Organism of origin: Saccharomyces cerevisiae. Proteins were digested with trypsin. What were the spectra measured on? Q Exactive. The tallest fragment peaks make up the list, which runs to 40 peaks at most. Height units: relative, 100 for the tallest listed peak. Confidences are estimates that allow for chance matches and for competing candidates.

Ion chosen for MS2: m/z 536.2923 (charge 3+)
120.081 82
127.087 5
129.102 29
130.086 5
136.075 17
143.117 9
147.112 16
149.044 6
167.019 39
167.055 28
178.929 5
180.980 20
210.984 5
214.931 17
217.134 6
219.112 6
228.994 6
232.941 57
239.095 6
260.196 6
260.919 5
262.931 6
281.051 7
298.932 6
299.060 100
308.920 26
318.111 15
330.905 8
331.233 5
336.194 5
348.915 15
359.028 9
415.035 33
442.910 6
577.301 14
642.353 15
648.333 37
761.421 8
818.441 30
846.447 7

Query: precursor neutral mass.
Result 1605.855 Da; calc: (m/z − 1.00728) × 3.

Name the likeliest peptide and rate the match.
GKNTGALFGIAMDALK
P(correct): 0.99

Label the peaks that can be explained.
147.112 y1 +K
260.196 y2 +L
331.233 y3 +A
577.301 y5 +MD
648.333 y6 +A
761.421 y7 +I
818.441 y8 +G
642.353 b7
846.447 b9 +FG
129.102 y1-18
130.086 y1-17
318.111 AMD internal
120.081 Imm-F

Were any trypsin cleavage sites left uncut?
Yes, 1: after K2.